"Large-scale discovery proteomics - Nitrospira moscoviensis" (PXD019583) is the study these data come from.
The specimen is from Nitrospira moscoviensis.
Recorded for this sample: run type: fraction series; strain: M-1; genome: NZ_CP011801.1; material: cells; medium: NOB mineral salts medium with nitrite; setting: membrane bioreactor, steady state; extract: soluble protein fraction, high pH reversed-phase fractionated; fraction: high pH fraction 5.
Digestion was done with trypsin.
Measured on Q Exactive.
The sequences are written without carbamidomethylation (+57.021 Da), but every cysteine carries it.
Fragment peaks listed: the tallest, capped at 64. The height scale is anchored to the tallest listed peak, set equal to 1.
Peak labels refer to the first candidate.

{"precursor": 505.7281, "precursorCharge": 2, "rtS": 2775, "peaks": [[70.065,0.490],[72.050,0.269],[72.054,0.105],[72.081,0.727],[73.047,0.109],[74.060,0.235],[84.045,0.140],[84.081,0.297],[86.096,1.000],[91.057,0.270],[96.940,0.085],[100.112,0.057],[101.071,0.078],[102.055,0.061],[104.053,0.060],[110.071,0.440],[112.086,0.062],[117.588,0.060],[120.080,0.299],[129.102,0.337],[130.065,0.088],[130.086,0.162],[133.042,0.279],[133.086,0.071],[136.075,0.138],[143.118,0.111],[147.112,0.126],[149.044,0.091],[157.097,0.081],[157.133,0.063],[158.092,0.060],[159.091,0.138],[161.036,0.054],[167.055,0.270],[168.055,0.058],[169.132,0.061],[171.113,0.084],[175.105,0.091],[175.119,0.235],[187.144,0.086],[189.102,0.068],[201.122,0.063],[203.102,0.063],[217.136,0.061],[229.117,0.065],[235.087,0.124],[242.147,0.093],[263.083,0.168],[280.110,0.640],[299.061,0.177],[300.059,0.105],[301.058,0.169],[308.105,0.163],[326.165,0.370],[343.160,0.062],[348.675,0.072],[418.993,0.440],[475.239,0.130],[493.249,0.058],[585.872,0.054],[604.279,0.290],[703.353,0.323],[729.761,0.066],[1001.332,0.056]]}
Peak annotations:
mz,ion
175.119,y1 +R
475.239,y3 +NW
604.279,y4 +E
703.353,y5 +V
308.105,b2 +CF
158.092,y1-NH3
133.042,a1
280.110,a2
343.160,internal-VEN
72.081,immonium V
84.045,immonium E-H2O
102.055,immonium E
112.086,immonium R-NH3
120.080,immonium F
159.091,immonium W
Proposed sequence: CFVENWR 98%
Modifications: only the fixed ones | Elemental formula: C45H63N13O12S | Error: -2.3 ppm | Share of listed intensity explained: 32% | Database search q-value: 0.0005 | Order not shown by the fragments: C1-F2, N5-W6